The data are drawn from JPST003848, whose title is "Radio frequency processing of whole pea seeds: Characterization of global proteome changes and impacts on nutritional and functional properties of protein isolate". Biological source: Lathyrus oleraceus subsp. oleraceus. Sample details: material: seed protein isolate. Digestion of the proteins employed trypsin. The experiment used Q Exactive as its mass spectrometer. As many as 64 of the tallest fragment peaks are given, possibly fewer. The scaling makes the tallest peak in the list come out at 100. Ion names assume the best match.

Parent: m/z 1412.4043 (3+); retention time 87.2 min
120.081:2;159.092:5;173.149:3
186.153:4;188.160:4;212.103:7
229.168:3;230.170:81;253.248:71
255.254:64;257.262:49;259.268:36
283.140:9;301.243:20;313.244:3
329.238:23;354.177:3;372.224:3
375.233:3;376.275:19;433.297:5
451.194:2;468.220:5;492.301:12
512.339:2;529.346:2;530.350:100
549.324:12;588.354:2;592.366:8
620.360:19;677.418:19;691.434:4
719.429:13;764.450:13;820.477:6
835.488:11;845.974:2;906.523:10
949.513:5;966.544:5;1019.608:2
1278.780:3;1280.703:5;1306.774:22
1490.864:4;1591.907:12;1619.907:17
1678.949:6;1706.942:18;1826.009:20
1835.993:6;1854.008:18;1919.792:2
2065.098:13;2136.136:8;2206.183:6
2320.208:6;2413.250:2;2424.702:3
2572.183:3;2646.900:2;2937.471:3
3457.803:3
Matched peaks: 376.275 y1 +K(tmt), 433.297 y2 +G, 530.350 y3 +P, 677.418 y4 +F, 764.450 y5 +S, 835.488 y6 +A, 906.523 y7 +A, 1019.608 y8 +L, 1280.703 y11 +SSS, 329.238 b1 +(tmt)-V, 492.301 b2 +Y, 549.324 b3 +G, 620.360 b4 +A, 719.429 b5 +V, 820.477 b6 +T, 949.513 b7 +E, 1306.774 b8 +K(tmt), 1490.864 b10 +PS, 1619.907 b11 +E, 1706.942 b12 +S, 1854.008 b13 +F, 2065.098 b15 +PN, 2136.136 b16 +A, 512.339 y3-H2O, 1835.993 b13-H2O, 2937.471 b23-H2O, 301.243 a1, 592.366 a4, 691.434 a5, 1278.780 a8, 1591.907 a11, 1678.949 a12, 1826.009 a13, 212.103 PN internal, 283.140 PNA internal, 354.177 PNAA internal, 468.220 PNAAN internal, 588.354 TEK(tmt) internal, 120.081 imm F, 159.092 imm W, 230.170 intact tag
Candidate: (tmt)-VYGAVTEK(tmt)PSESFPNAANWYDAVSSSLAASFPGK(tmt)
Confidence: 0.99
PTMs: a TMT 6/10/11-plex tag on the N-terminus, a TMT 6/10/11-plex tag on K8 and a TMT 6/10/11-plex tag on K34
Chemical formula: C185[13C]12H295N42[15N]3O58
Calculated mass: 4234.1831 Da
Mass error: +1.9 ppm
Explained intensity: 67%
Protein match: Translation elongation factor EF1B beta/delta subunit guanine nucleotide exchange domain-containing protein (KIW84_020638, A0A9D4Y628)
Position in protein: 39-72
Neutral mass: 4234.191 Da
Order not shown by the fragments: P9-S10, P14-N15, A17-V23